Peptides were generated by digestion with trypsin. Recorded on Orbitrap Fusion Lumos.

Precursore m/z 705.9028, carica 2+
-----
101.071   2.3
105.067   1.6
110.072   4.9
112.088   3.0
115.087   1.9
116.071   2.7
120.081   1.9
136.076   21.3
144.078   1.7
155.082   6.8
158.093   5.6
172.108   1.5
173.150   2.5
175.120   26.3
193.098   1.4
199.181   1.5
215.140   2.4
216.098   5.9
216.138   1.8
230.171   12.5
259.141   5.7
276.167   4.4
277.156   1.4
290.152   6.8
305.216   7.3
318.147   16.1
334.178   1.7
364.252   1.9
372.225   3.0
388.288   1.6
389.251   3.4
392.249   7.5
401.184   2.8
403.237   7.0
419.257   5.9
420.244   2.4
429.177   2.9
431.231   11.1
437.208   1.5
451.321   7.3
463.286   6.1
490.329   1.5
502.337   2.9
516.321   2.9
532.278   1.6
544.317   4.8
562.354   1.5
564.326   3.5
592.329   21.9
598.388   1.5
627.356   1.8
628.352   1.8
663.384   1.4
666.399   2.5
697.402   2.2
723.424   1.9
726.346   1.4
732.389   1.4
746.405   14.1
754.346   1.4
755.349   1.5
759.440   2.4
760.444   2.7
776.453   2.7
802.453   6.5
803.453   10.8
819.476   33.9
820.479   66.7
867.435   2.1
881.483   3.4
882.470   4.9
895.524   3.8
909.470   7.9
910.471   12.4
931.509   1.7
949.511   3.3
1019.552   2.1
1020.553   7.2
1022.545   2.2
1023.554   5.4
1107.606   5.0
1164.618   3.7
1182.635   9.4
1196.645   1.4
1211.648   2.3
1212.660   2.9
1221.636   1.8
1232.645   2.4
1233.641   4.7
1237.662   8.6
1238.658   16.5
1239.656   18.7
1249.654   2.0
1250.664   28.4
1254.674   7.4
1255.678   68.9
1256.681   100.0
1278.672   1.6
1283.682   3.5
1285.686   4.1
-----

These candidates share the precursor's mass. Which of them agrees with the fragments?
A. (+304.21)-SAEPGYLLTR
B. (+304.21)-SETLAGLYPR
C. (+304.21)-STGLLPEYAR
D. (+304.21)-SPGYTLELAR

A. Matching b and y ions: 12 for A, 3 for B, 3 for C and 3 for D.

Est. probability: 0.99
Peak identities: [(112.09, "immonium R-17"), (136.08, "immonium Y"), (158.09, "y1-17"), (175.12, "y1"), (259.14, "y2-17"), (276.17, "y2"), (305.22, "whole tag"), (318.15, "int. PGY"), (334.18, "int. GYL"), (364.25, "a1"), (372.23, "y3-17"), (389.25, "y3"), (392.25, "b1"), (431.23, "int. PGYL"), (463.29, "b2"), (502.34, "y4"), (544.32, "int. PGYLL"), (564.33, "a3"), (592.33, "b3"), (746.41, "b5"), (802.45, "y7-17"), (819.48, "y7"), (909.47, "b6"), (1019.55, "y9"), (1022.55, "b7")]